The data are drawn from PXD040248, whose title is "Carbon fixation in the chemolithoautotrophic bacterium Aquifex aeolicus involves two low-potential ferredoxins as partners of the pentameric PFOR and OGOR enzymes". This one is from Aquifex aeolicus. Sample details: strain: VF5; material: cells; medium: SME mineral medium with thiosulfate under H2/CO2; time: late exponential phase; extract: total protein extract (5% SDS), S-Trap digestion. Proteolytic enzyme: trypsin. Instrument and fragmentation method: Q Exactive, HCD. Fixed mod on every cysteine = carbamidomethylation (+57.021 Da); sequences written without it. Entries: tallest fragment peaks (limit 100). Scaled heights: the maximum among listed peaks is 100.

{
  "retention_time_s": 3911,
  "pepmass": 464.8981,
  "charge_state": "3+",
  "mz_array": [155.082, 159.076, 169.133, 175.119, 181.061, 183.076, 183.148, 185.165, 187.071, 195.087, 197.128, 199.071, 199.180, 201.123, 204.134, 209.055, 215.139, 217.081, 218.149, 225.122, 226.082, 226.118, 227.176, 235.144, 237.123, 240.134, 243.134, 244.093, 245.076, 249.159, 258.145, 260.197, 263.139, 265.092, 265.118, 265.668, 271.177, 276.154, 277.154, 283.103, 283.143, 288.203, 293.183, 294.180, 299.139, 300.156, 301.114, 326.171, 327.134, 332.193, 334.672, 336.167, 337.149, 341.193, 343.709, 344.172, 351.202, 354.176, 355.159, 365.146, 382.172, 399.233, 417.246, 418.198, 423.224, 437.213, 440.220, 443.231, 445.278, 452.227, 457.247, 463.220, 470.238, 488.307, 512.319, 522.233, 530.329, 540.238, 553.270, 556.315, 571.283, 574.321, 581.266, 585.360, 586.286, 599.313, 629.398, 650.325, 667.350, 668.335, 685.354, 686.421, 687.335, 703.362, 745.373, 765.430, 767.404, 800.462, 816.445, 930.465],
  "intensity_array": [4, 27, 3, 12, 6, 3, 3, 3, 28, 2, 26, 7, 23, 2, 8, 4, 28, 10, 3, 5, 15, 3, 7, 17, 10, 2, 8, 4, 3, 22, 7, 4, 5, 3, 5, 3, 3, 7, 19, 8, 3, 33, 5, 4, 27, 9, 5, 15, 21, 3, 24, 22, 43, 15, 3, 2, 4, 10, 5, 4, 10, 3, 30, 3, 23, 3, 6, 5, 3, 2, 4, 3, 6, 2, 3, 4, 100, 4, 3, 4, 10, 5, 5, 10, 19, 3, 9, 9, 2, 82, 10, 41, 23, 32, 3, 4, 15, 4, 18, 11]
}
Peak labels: a2 = 159.076; b2 = 187.071; y2 = 204.134; b3 = 300.156; y6 2+ = 334.672; y3 = 341.193; LYY internal = 440.220; y4-H2O = 452.227; b4 = 463.220; y4 = 470.238; PTEHG internal = 522.233; y5-H2O = 553.270; y5 = 571.283; y6-H2O = 650.325; y6 = 668.335; y7 = 767.404; y8 = 930.465
Suggested sequence: GELYYVPTEHGK
Confidence: very strong, 99%
Error: +0.2 ppm
Explained intensity: 23%
Bonds covered: 9 of 11
Source protein: DUF505 domain-containing protein (aq_752, O66955)
Taxon: Aquifex aeolicus
Precursor neutral mass: 1391.672 Da